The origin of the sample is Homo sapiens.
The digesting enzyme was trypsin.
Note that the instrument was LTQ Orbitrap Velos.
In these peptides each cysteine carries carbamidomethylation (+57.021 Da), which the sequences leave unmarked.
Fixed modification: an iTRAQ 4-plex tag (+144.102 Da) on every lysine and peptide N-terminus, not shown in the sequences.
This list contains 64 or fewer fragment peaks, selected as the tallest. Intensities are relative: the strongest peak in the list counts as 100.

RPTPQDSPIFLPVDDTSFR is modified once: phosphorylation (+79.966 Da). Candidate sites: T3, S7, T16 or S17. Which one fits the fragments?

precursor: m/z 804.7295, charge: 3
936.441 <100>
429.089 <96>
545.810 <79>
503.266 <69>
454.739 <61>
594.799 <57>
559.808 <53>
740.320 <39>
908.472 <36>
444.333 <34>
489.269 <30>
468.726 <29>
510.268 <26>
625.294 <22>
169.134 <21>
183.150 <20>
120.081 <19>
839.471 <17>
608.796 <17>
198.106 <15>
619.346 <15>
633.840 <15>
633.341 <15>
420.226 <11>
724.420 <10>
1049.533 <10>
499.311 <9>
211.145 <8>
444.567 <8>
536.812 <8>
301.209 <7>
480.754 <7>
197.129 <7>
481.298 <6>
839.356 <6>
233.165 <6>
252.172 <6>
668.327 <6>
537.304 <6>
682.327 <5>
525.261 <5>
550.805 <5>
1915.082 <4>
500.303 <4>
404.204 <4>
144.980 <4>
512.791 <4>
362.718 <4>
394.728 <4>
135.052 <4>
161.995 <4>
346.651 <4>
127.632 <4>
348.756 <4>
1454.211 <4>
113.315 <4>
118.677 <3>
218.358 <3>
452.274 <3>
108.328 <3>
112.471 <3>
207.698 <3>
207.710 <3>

The site that agrees with b6(2+) at 420.226, b3 at 499.311 and b5 at 724.420 is S7 and not T3. It is S7, and not T16, that fits y8(2+) at 468.726, y6 at 740.320 and y8 at 936.441. Fits S7, not S17: y8(2+) at 468.726, y6 at 740.320 and y8 at 936.441. RPTPQDS[+79.9663]PIFLPVDDTSFR, modified at S7.

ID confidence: 0.99
Explained peaks: 510.268 (y4), 625.294 (y5), 740.320 (y6), 936.441 (y8), 468.726 (y8(2+)), 1049.533 (y9), 525.261 (y9(2+)), 301.209 (b1), 499.311 (b3), 724.420 (b5), 362.718 (b5(2+)), 420.226 (b6(2+)), 608.796 (b9(2+)), 682.327 (b10(2+)), 481.298 (b3-H2O), 908.472 (b7-H3PO4), 454.739 (b7-H3PO4(2+)), 503.266 (b8-H3PO4(2+)), 559.808 (b9-H3PO4(2+)), 633.341 (b10-H3PO4(2+)), 169.134 (int. PV-CO), 183.150 (int. PI-CO), 197.129 (int. PV), 211.145 (int. PI), 120.081 (F immonium), 633.840 (b10-H3PO4(2+) iso1)